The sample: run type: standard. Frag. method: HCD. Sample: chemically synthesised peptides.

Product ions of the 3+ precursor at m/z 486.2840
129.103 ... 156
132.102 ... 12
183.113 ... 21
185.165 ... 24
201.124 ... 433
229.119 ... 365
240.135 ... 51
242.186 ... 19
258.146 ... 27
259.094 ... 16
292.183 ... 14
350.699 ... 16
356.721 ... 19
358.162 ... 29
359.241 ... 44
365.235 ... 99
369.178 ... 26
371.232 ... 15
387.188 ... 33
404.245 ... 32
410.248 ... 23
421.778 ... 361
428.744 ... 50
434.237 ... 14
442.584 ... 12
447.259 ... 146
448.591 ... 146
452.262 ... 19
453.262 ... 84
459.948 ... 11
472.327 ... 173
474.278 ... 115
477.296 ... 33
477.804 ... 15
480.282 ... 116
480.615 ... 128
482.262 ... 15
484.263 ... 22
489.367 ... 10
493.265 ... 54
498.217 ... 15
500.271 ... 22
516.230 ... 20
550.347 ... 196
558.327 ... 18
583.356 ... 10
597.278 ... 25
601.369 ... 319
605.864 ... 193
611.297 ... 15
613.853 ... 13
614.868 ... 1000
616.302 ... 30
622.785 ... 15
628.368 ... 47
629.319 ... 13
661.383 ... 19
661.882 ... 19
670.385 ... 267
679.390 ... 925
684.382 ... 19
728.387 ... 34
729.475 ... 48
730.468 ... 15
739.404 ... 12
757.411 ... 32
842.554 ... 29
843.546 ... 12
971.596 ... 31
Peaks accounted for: 132.102 y1 +L | 359.241 y3 +RA | 472.327 y4 +I | 601.369 y5 +E | 365.235 y6++ +K | 842.554 y7 +L | 421.778 y7++ | 971.596 y8 +E | 550.347 y9++ +K | 614.868 y10++ +E | 410.248 y10+++ | 679.390 y11++ +E | 453.262 y11+++ | 229.119 b2 +VE | 358.162 b3 +E | 728.387 b6 +KEL | 428.744 b7++ +K | 493.265 b8++ +E | 583.356 y5-H2O | 292.183 y5-H2O++ | 356.721 y6-NH3++ | 477.296 y8-H2O++ | 605.864 y10-H2O++ | 670.385 y11-H2O++ | 484.263 b8-H2O++ | 201.124 a2 | 480.282 prec-H2O+++ | 480.615 prec-NH3+++ | 240.135 internal EK-H2O | 242.186 internal LK | 258.146 internal EK | 259.094 internal EE | 369.178 internal EEK-H2O | 371.232 internal KEL | 387.188 internal EEK | 500.271 internal EKEL | 516.230 internal EEKE
Best hit: VEEKELKEIRAL
Posterior probability: 0.99
Modifications: none
Error: +0.3 ppm
Intensity explained: 83%
Bonds covered: 10 of 11
Observed mass: 1455.830 Da